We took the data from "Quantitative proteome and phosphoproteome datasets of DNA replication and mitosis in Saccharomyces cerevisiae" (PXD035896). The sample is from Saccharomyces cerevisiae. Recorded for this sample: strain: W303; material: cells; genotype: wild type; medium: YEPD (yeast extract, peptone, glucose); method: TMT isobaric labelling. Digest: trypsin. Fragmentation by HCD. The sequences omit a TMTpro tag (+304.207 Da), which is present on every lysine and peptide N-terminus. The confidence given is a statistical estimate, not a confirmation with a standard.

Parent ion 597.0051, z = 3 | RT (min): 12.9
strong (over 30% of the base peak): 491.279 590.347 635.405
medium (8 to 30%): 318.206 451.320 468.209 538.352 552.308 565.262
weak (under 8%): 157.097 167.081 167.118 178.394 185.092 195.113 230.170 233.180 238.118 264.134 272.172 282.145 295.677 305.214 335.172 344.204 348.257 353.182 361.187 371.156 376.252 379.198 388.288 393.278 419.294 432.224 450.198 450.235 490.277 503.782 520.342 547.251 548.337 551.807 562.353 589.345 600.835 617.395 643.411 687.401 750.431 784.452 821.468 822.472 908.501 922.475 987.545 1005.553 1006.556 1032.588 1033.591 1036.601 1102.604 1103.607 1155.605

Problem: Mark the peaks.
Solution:
| m/z | ion |
|---|---|
| 157.097 | internal-PS-CO |
| 167.081 | internal-PS-H2O |
| 167.118 | internal-PP-CO |
| 185.092 | internal-PS |
| 195.113 | internal-PP |
| 264.134 | internal-PPS-H2O |
| 282.145 | internal-PPS |
| 305.214 | tag ion |
| 318.206 | y3(2+) |
| 348.257 | a1 |
| 353.182 | internal-PPSA |
| 371.156 | internal-PSAD |
| 376.252 | b1 |
| 379.198 | internal-PPPS |
| 450.235 | internal-PPPSA |
| 451.320 | y1 |
| 468.209 | internal-PPSAD |
| 491.279 | b2 |
| 520.342 | y2-H2O |
| 538.352 | y2 |
| 551.807 | y8(2+) |
| 562.353 | a3 |
| 565.262 | internal-PPPSAD |
| 590.347 | b3 |
| 617.395 | y3-H2O |
| 635.405 | y3 |
| 687.401 | b4 |
| 750.431 | y4 |
| 784.452 | b5 |
| 821.468 | y5 |
| 908.501 | y6 |
| 987.545 | y7-H2O |
| 1005.553 | y7 |
| 1006.556 | y7 iso1 |
| 1102.604 | y8 |

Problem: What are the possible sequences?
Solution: ADVPPPSADPSK
Assignment confidence: very strong

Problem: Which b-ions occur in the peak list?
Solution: b1, b2, b3, b4 and b5.